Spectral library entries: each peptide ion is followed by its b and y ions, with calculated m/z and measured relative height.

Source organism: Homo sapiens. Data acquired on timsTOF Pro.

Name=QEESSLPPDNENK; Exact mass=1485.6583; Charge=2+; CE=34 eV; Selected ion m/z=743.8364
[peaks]
258.108 : 100 (b(2))
504.241 : 58 (y(4))
674.299 : 45 (b(6))
716.321 : 70 (y(6))
813.374 : 27 (y(7))
926.458 : 66 (y(8))
1229.564 : 19 (y(11))
$$$$

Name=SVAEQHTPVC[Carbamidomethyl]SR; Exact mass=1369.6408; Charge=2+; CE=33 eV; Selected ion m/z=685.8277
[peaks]
387.187 : 81 (b(4))
515.246 : 62 (b(5))
521.250 : 53 (y(4))
618.303 : 100 (y(5))
652.305 : 52 (b(6))
719.350 : 35 (y(6))
753.353 : 33 (b(7))
856.409 : 50 (y(7))
984.468 : 14 (y(8))
$$$$

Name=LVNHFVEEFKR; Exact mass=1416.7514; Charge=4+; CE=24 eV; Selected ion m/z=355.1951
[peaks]
303.214 : 72 (y(2))
450.282 : 35 (y(3))
546.285 : 54 (y(8)²⁺)
579.325 : 30 (y(4))
603.307 : 66 (y(9)²⁺)
708.367 : 100 (y(5))
807.436 : 72 (y(6))
954.504 : 26 (y(7))
$$$$

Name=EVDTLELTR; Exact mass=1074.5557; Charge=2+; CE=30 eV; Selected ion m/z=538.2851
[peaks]
229.118 : 45 (b(2))
276.167 : 26 (y(2))
344.145 : 28 (b(3))
389.251 : 50 (y(3))
518.293 : 72 (y(4))
631.377 : 41 (y(5))
732.425 : 44 (y(6))
847.452 : 100 (y(7))
946.520 : 16 (y(8))
$$$$

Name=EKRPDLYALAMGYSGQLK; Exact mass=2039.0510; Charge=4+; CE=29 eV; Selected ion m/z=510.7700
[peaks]
260.197 : 100 (y(2))
348.190 : 38 (y(6)²⁺)
388.255 : 39 (y(3))
445.277 : 48 (y(4))
487.259 : 88 (b(8)²⁺)
532.309 : 83 (y(5))
534.281 : 58 (y(10)²⁺)
543.801 : 82 (b(9)²⁺)
579.319 : 73 (b(10)²⁺)
626.326 : 64 (b(5))
673.350 : 64 (b(12)²⁺)
695.372 : 48 (y(6))
739.410 : 62 (b(6))
752.394 : 18 (y(7))
883.434 : 59 (y(8))
902.473 : 32 (b(7))
947.480 : 41 (b(17)²⁺)
973.510 : 43 (b(8))
1086.594 : 21 (b(9))
1157.631 : 15 (b(10))
$$$$

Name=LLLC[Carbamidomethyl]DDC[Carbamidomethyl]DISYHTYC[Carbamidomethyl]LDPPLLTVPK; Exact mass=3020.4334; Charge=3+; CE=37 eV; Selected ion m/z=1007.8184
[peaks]
244.166 : 83 (y(2))
340.259 : 58 (b(3))
343.234 : 77 (y(3))
432.781 : 94 (y(8)²⁺)
444.282 : 50 (y(4))
615.317 : 74 (b(5))
758.908 : 54 (y(13)²⁺)
767.503 : 100 (y(7))
803.847 : 74 (b(13)²⁺)
827.437 : 88 (y(14)²⁺)
864.555 : 42 (y(8))
885.379 : 25 (b(14)²⁺)
979.582 : 45 (y(9))
1009.027 : 54 (y(17)²⁺)
1021.936 : 54 (b(16)²⁺)
1079.450 : 64 (b(17)²⁺)
1127.976 : 47 (b(18)²⁺)
1146.556 : 61 (y(19)²⁺)
1261.583 : 76 (y(21)²⁺)
$$$$

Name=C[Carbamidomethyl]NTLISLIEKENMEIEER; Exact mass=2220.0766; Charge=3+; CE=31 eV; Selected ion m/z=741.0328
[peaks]
275.081 : 100 (b(2))
304.162 : 59 (y(2))
376.129 : 61 (b(3))
433.204 : 64 (y(3))
489.213 : 42 (b(4))
589.280 : 62 (y(9)²⁺)
602.297 : 5 (b(5))
653.801 : 42 (y(10)²⁺)
675.331 : 49 (y(5))
710.343 : 62 (y(11)²⁺)
766.885 : 53 (y(12)²⁺)
810.401 : 36 (y(13)²⁺)
866.943 : 32 (y(14)²⁺)
915.497 : 64 (b(8))
923.485 : 69 (y(15)²⁺)
974.009 : 44 (y(16)²⁺)
1031.030 : 55 (y(17)²⁺)
1049.457 : 32 (y(8))
$$$$

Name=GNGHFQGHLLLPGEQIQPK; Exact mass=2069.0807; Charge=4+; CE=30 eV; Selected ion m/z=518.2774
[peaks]
244.166 : 37 (y(2))
372.224 : 65 (y(3))
418.183 : 60 (b(8)²⁺)
474.725 : 100 (b(9)²⁺)
485.308 : 15 (y(4))
513.220 : 27 (b(5))
531.267 : 28 (b(10)²⁺)
587.809 : 40 (b(11)²⁺)
613.367 : 28 (y(5))
641.279 : 21 (b(6))
698.300 : 26 (b(7))
742.409 : 22 (y(6))
799.431 : 15 (y(7))
835.359 : 45 (b(8))
1061.528 : 17 (b(10))
$$$$

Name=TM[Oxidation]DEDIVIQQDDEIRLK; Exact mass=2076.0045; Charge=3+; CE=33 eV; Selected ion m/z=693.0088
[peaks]
249.090 : 43 (b(2))
364.117 : 97 (b(3))
387.229 : 47 (y(6)²⁺)
416.298 : 37 (y(3))
493.160 : 53 (b(4))
508.772 : 52 (y(8)²⁺)
529.382 : 15 (y(4))
572.801 : 59 (y(9)²⁺)
608.187 : 35 (b(5))
629.344 : 35 (y(10)²⁺)
658.425 : 100 (y(5))
678.878 : 56 (y(11)²⁺)
721.271 : 42 (b(6))
735.420 : 58 (y(12)²⁺)
773.452 : 30 (y(6))
792.933 : 67 (y(13)²⁺)
820.339 : 5 (b(7))
857.455 : 44 (y(14)²⁺)
888.479 : 48 (y(7))
914.968 : 32 (y(15)²⁺)
933.423 : 19 (b(8))
988.486 : 38 (y(16)²⁺)
1016.537 : 32 (y(8))
1144.596 : 23 (y(9))
1257.680 : 30 (y(10))
$$$$

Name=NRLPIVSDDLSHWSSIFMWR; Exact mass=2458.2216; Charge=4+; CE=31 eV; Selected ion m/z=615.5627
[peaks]
361.198 : 49 (y(2))
384.235 : 100 (b(3))
390.740 : 62 (b(7)²⁺)
481.288 : 54 (b(4))
492.239 : 91 (y(3))
594.372 : 91 (b(5))
625.300 : 60 (y(9)²⁺)
639.307 : 79 (y(4))
668.816 : 61 (y(10)²⁺)
674.354 : 61 (b(12)²⁺)
693.441 : 62 (b(6))
725.358 : 48 (y(11)²⁺)
752.391 : 28 (y(5))
767.394 : 36 (b(13)²⁺)
780.473 : 30 (b(7))
782.872 : 67 (y(12)²⁺)
839.423 : 30 (y(6))
840.385 : 85 (y(13)²⁺)
854.426 : 51 (b(15)²⁺)
883.901 : 44 (y(14)²⁺)
895.500 : 28 (b(8))
926.455 : 64 (y(7))
933.436 : 96 (y(15)²⁺)
1010.527 : 13 (b(9))
1112.535 : 45 (y(8))
1249.594 : 14 (y(9))
1336.625 : 57 (y(10))
$$$$